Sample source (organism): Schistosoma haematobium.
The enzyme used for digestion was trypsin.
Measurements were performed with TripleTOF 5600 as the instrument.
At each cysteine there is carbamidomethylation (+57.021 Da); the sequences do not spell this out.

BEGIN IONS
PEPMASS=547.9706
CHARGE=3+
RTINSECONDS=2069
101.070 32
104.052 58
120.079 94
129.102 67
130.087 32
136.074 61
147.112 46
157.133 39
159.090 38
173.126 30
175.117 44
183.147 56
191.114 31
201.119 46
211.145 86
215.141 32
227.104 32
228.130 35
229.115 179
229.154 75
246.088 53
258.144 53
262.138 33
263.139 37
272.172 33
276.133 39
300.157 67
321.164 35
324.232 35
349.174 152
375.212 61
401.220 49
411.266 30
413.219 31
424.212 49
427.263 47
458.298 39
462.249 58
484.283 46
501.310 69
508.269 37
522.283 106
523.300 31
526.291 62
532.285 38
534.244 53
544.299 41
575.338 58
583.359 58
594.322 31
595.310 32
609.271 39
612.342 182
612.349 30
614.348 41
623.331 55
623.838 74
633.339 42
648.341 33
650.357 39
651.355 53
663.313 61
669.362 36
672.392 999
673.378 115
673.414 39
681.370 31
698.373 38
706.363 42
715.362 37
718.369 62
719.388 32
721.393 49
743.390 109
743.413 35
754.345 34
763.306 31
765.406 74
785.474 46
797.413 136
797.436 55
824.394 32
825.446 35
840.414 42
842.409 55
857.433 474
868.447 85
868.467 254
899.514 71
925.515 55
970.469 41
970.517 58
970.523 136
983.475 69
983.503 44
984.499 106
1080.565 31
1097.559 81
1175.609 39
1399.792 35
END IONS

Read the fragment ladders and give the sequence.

Converting the precursor at m/z 547.9706 (3+) to neutral mass gives 1640.890 Da.

With water plus a proton (19.018) as the starting point, the y ladder from the C-terminus reads:
y1 147.112: +128.094 = K
y2 262.138: +115.026 = D
y3 349.174: +87.036 = S
y4 462.249: +113.075 = L/I
y5 575.338: +113.089 = L/I
y6 672.392: +97.054 = P
y7 785.474: +113.082 = L/I
y8 899.514: +114.040 = N
Remaining mass between the last y ion and MH+: 742.38 = a stretch that the mass alone does not identify

b-ion ladder, read starting at the N-terminus, from a single proton (1.007):
b? 427.263: +426.256 = a stretch that the mass alone does not identify
b? 484.283: +57.020 = G
b? 612.349: +128.066 = Q
b? 743.390: +131.041 = M
b? 857.433: +114.043 = N
b? 970.517: +113.084 = L/I

Result: {426.256}GQMNLPLLSDK, incomplete where a mass is shown. L is written for L/I.

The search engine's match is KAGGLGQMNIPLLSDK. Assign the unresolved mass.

Gap 426.256 -> KAGGL (426.259)
The whole peptide comes to 1640.892 Da, against 1640.890 measured.

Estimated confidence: 99%
Interpreted peaks: 101.070: Q immonium | 104.052: M immonium | 120.079: b_3-H2O++ | 129.102: y_1-H2O | 130.087: y_1-NH3 | 147.112: y_1 | 262.138: y_2 | 349.174: y_3 | 427.263: b_5 | 462.249: y_4 | 484.283: b_6 | 575.338: y_5 | 595.310: b_7-NH3 | 612.349: b_7 | 672.392: y_6 | 743.390: b_8 | 785.474: y_7 | 840.414: b_9-NH3 | 857.433: b_9 | 899.514: y_8 | 970.517: b_10